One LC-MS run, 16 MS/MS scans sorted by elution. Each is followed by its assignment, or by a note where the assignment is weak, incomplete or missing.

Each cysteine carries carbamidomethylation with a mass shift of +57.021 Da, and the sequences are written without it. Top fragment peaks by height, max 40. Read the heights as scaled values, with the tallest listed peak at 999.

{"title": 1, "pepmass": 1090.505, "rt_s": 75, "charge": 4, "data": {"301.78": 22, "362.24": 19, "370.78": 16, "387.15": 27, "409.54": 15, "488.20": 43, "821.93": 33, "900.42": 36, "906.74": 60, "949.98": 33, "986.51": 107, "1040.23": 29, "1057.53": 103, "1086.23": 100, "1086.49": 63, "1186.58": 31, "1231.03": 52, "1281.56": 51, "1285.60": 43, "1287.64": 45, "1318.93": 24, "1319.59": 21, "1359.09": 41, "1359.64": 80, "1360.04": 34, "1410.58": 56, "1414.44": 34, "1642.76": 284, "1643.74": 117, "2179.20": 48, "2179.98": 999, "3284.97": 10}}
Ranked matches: none found

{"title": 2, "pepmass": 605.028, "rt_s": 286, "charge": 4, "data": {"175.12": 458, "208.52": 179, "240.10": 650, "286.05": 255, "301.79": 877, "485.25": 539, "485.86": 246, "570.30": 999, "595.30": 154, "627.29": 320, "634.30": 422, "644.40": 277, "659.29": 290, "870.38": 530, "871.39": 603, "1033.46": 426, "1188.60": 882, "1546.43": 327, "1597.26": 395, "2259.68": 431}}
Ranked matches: not identified

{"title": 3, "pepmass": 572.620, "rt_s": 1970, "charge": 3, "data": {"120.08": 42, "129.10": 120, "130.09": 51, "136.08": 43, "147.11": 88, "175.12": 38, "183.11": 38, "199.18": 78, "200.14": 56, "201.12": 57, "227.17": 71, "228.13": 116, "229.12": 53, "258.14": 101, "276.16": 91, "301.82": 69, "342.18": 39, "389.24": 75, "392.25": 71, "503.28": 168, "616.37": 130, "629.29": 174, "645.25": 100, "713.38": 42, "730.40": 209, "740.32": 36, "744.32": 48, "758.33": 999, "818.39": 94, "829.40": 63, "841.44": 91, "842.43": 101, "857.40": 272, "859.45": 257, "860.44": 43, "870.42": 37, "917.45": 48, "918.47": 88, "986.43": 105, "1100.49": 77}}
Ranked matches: no confident match

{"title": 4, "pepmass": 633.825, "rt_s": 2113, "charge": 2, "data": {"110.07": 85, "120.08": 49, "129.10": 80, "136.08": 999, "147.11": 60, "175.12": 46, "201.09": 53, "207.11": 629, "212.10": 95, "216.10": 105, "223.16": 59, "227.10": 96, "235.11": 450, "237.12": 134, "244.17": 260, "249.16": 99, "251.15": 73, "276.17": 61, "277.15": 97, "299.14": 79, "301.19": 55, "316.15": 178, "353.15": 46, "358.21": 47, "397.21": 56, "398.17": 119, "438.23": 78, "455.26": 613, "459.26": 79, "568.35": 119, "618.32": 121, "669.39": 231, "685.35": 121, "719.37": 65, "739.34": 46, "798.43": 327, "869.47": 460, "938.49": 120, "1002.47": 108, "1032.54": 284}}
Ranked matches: no confident match

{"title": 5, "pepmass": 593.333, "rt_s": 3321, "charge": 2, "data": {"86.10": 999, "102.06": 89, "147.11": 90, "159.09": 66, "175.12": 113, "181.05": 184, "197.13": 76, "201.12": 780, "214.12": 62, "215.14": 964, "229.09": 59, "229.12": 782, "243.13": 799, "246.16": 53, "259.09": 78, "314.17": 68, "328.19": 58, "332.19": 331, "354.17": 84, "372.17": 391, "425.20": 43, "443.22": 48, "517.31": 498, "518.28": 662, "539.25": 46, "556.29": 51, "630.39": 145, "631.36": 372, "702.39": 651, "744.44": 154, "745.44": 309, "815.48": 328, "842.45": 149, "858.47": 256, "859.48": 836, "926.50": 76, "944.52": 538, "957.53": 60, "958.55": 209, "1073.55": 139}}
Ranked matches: no confident match
Seems to contain ions of: LEEIAIWGQK/2 at m/z 593.83, with 147.11 y1, 243.13 b2, 332.19 y3, 372.17 b3, 702.39 y6, 815.48 y7, 944.52 y8

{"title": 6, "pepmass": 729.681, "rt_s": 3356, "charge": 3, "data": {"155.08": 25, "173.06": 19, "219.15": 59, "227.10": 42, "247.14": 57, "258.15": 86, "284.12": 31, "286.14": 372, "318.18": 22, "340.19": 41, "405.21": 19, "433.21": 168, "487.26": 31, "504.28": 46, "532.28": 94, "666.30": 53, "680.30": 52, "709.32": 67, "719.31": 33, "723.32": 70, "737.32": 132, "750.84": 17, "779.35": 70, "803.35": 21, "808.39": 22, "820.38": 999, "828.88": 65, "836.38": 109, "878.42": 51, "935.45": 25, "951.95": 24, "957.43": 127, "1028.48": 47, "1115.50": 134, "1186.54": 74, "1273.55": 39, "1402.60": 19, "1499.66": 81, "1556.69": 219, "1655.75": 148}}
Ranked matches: unknown

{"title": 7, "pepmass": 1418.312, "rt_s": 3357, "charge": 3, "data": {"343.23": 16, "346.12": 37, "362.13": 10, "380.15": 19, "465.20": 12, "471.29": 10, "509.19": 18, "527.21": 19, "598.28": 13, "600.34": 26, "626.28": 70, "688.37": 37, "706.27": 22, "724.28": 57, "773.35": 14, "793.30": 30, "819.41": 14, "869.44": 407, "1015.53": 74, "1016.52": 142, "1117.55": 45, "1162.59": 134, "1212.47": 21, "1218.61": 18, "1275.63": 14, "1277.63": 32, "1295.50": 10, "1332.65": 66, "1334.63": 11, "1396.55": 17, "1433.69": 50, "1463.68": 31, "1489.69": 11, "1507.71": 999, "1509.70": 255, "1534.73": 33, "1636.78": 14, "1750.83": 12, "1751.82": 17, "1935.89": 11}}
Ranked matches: not identified

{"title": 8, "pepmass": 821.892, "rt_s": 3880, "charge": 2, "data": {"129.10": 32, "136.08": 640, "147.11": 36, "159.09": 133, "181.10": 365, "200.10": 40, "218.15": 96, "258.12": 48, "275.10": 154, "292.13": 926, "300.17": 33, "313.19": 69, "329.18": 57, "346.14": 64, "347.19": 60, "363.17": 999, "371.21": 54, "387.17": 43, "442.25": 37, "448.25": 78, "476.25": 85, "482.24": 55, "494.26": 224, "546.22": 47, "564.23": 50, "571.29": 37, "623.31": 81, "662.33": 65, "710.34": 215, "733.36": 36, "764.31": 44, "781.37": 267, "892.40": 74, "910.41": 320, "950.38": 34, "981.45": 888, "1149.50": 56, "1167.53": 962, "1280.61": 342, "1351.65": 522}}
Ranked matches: none found
Seems to contain ions of: YQALWAQASEFEAK/2 at m/z 821.40, with 147.11 y1, 218.15 y2, 292.13 b2, 347.19 y3, 363.17 b3, 476.25 b4, 494.26 y4, 623.31 y5, 662.33 b5, 710.34 y6, 781.37 y7

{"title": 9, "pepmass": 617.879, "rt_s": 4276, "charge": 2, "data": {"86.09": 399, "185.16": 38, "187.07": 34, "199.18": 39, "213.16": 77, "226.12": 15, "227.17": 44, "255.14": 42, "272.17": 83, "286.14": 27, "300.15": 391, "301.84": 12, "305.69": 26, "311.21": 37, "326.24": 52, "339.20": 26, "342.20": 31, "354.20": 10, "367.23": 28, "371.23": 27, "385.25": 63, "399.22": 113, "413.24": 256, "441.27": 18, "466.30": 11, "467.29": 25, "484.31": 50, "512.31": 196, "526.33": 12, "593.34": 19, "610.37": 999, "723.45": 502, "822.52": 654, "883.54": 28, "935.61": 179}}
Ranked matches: no reliable match

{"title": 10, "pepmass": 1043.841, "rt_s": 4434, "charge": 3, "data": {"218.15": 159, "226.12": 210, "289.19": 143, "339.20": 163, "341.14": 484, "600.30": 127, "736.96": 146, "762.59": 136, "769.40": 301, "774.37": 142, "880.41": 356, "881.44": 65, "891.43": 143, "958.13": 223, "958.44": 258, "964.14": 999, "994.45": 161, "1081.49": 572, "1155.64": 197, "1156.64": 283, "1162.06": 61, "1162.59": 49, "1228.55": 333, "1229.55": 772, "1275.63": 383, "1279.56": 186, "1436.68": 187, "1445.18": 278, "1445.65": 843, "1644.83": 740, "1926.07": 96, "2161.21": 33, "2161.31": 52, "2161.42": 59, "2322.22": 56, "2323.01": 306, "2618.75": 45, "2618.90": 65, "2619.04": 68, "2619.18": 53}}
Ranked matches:
- AGLPGADNLYQQRFEQLFSNGNYQEAAK 85%
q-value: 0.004
Taxon: Sordaria macrospora
Annotation: 218.15 y2, 289.19 y3, 880.41 y8, 994.45 y9, 1081.49 y10, 1228.55 y11, 339.20 b4

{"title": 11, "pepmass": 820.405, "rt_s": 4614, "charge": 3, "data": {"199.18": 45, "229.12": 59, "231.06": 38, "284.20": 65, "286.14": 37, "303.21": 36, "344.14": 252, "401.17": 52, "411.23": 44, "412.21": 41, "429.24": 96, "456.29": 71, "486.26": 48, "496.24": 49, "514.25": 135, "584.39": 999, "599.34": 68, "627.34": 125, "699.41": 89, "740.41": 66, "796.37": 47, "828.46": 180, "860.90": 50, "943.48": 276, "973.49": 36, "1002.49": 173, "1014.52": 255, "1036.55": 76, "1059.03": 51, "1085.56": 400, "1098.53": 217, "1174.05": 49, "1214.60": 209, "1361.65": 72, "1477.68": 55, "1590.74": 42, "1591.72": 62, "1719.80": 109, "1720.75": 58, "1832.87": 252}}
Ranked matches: unidentified

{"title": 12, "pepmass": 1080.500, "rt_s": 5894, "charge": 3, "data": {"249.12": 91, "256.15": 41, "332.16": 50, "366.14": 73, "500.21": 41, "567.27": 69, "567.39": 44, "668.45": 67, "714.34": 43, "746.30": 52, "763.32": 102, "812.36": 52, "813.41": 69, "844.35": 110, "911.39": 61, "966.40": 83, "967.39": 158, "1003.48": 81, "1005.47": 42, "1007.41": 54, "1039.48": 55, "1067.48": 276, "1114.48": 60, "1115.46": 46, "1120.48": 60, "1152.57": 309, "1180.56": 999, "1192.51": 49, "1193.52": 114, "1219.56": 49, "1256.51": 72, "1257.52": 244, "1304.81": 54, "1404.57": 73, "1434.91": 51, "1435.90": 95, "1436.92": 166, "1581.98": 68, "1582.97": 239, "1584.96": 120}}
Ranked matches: not identified

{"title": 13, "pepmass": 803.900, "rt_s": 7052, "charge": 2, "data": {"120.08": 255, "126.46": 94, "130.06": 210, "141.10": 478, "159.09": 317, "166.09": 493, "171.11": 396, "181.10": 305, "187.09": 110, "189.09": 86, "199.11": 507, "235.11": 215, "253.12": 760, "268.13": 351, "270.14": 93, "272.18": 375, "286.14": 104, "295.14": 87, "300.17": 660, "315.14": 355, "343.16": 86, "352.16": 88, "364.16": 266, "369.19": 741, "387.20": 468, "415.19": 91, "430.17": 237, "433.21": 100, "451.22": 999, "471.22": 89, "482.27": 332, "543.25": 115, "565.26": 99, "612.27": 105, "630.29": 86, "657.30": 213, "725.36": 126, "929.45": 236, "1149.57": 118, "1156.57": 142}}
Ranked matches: unassigned

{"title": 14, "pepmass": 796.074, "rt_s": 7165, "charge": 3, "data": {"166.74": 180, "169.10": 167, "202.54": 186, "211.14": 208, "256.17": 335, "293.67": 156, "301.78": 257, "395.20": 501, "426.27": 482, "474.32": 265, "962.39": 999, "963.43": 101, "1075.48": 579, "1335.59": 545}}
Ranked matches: not identified

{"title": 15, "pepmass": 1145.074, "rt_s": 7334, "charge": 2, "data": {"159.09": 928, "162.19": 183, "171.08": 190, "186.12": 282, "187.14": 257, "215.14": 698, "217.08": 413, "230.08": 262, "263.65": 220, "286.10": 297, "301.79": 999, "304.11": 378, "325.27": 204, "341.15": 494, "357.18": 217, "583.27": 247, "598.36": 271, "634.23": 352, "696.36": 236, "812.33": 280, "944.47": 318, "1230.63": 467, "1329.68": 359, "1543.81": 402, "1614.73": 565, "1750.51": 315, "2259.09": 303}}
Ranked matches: no reliable match

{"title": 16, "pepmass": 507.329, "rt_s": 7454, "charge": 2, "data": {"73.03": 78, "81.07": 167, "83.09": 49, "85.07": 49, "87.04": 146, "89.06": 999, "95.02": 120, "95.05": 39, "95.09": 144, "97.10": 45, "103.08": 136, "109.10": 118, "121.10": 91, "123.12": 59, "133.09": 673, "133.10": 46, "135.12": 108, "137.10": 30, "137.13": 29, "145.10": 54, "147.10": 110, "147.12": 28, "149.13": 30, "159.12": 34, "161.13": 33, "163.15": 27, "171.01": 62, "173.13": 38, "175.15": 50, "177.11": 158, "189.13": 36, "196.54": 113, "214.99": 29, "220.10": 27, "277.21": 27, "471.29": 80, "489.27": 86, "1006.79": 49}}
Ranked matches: unknown

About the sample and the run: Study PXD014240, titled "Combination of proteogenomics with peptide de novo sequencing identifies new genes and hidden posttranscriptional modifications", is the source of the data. Sampled organism(s): Sordaria macrospora. Recorded for this sample: strain: R19027 (wild type); genotype: wild type; genome: PRJNA391581; material: mycelium; time: 7 days; medium: BMM liquid medium; method: trypsin digestion, pH 8. Proteolytic enzyme: trypsin.